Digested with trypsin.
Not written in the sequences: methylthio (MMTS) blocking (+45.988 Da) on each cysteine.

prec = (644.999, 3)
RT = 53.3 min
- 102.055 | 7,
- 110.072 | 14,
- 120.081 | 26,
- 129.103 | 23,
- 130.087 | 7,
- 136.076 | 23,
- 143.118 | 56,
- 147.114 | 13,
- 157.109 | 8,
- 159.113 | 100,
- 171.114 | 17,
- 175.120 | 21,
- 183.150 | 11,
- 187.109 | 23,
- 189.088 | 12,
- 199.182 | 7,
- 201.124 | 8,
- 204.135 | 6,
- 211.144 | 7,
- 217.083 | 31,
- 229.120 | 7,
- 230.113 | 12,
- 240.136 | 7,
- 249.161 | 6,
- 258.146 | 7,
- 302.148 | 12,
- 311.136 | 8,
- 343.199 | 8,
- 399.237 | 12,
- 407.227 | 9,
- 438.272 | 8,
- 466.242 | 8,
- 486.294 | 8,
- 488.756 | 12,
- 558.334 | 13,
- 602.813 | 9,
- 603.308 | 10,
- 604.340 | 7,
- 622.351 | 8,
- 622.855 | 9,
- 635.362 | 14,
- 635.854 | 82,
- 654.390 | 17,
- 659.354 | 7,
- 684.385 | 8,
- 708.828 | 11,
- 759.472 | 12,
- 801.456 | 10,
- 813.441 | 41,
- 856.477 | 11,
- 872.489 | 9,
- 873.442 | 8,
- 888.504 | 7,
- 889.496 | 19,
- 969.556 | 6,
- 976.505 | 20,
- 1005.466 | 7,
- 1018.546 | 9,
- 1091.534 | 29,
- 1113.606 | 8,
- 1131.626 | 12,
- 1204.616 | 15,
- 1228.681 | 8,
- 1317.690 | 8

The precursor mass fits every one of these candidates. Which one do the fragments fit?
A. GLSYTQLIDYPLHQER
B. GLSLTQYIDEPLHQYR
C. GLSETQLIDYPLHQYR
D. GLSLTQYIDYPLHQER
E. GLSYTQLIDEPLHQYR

Chosen: C (GLSETQLIDYPLHQYR). Counting the matched b and y ions gives 3 for A, 8 for B, 14 for C, 3 for D and 8 for E.

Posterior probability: 99%
Peaks accounted for:
a2 143.118
y6 813.441
y8 1091.534
imm Y 136.076
y1 175.120
y7 976.505
b2 171.114
y9 1204.616
imm H 110.072
y7++ 488.756
y4 603.308
y6++ 407.227
y9++ 602.813
internal-TQL 343.199
y1-H2O 157.109
y3 466.242
y10 1317.690
y10++ 659.354
b3 258.146
b3-H2O 240.136
imm E 102.055